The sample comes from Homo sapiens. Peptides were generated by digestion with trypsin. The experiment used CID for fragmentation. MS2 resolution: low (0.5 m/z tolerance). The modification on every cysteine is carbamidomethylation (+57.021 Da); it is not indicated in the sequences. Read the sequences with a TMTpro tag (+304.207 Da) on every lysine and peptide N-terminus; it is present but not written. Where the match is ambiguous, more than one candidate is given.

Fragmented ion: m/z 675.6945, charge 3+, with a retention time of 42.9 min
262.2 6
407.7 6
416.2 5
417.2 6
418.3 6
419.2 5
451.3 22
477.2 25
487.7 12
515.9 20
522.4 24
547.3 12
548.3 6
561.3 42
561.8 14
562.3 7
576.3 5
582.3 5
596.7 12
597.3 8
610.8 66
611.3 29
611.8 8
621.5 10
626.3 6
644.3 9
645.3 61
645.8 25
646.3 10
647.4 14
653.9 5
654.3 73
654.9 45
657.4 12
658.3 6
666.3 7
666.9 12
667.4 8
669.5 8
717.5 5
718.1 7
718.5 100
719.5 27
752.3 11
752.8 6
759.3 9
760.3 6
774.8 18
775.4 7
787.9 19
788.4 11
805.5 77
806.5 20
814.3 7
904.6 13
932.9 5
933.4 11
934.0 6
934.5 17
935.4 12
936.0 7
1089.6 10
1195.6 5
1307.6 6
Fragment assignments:
y1: 451.3
y2: 522.4
y3: 621.5
y4: 718.5
y5: 805.5
y6: 904.6
y11(2+): 774.8
b2: 477.2
b5: 814.3
b5(2+): 407.7
b6(2+): 487.7
b7(2+): 561.3
b8(2+): 610.8
b9: 1307.6
b9(2+): 654.3
b11(2+): 752.3
b12(2+): 787.9
b4-H2O: 667.4
b9-H2O(2+): 645.3
a4: 657.4
y4 M+1: 719.5
y5 M+1: 806.5
Best candidate: GDAHECFVSPVAK - almost certain, 99%
Mods: only the fixed ones
Chemical formula: C77[13C]14H143N19[15N]4O26S
Calculated mass: 2024.0646 Da
Error: -1.5 ppm
Explained intensity: 61%
Bond coverage: 9 of 12
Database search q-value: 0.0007
Source protein: Monofunctional C1-tetrahydrofolate synthase, mitochondrial (MTHFD1L, Q6UB35)
Residues whose order the peaks leave open: G1-D2, A3-E5